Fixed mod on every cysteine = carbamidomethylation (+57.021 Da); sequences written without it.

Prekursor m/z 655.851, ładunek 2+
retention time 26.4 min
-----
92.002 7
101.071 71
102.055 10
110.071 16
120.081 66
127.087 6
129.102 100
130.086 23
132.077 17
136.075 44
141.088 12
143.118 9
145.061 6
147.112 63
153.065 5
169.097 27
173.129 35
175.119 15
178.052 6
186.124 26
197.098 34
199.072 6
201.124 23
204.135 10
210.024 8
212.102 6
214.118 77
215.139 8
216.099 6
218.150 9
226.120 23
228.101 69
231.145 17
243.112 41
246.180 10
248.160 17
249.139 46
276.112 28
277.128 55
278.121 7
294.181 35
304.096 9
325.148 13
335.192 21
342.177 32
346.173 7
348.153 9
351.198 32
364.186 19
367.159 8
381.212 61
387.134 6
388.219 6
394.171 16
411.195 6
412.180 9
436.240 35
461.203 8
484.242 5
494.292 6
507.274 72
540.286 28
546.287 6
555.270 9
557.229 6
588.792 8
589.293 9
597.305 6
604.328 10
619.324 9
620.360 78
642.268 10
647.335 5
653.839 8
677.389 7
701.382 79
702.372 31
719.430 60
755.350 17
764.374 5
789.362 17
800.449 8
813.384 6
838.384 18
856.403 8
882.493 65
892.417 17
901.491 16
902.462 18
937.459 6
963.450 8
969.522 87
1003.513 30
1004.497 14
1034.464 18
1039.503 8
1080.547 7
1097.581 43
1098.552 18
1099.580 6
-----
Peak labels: y1+ 147.112; y2+ 248.160; y3+ 335.192; y4+ 436.240; y5+ 507.274; y6+ 620.360; y7+ 719.430; y8+ 882.493; y9+ 969.522; y10+ 1097.581; b2+ 214.118; b3+ 342.177; y1-H2O+ 129.102; y1-NH3+ 130.086; y10-NH3+ 1080.547; y10-H2O++ 540.286; y11-H2O++ 597.305; b3-NH3+ 325.148; b4-H2O+ 411.195; b4-NH3+ 412.180; a2+ 186.124; precursor-NH3++ 647.335; immonium Q 101.071; immonium Y 136.075
Peptide: VNQSYVIATSTK 99%
Formula: C57H95N15O20
Share of listed intensity explained: 43%
Cleavages seen: 10 of 11
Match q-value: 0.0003
Protein match: 60S ribosomal protein L6 (MUK42_24939, A0A9E7EAL1)
Position in protein: 135-146
Observed mass: 1309.687 Da

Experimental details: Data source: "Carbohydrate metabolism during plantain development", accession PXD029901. Taxon: Musa AAB Group. Sample conditions: material: fruit pulp; extract: phenol extraction, ammonium acetate precipitation, tryptic digest. Proteolysis: trypsin. Source instrument: Q Exactive.